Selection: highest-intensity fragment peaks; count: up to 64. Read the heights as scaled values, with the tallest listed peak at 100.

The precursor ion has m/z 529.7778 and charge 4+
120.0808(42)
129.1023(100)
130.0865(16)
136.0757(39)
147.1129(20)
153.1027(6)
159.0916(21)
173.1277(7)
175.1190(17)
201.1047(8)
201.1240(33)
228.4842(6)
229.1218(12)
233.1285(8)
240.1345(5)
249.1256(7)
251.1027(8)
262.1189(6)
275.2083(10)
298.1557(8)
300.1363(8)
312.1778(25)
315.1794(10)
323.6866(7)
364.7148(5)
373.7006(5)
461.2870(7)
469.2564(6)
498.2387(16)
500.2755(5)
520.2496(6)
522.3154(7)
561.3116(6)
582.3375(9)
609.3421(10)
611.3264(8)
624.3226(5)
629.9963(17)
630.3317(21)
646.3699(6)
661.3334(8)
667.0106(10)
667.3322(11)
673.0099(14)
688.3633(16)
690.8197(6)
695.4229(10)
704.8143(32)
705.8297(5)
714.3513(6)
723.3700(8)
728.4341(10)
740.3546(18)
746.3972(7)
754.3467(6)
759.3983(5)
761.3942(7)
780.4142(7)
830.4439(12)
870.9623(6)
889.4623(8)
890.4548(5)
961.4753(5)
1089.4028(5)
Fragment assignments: {"120.0808": "immonium F", "129.1023": "y1-H2O", "130.0865": "y1-NH3", "147.1129": "y1", "159.0916": "immonium W", "201.1240": "a2", "229.1218": "b2", "275.2083": "y2", "315.1794": "y5-NH3^2", "323.6866": "y5^2", "461.2870": "y3", "629.9963": "y16^3", "630.3317": "y16^3 13C", "646.3699": "y5", "673.0099": "y17^3", "761.3942": "y6", "870.9623": "y15^2", "889.4623": "y8"}
Putative peptide: VEFNIRKPNEGADGQWKK
Assignment confidence: 99%
Close rivals: none close
Precursor error: -1.9 ppm | Bonds covered: 9 of 17 | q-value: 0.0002 | Protein match: SERPINE1 mRNA-binding protein 1 (SERBP1, Q8NC51) | Position in protein: 304-321 | Taxon: Homo sapiens | Observed mass: 2115.082 Da | Residues the ladder does not order: N4-E10, G11-A12, G14-Q15

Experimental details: Source organism: Homo sapiens. Recorded for this sample: strain: HEK-293T; material: nuclear extract; extract: mNeonGreen-Trap immunoprecipitation. The protein sample was treated with trypsin for digestion. The mass spectrometer used was Orbitrap Exploris 480, with HCD as the fragmentation method.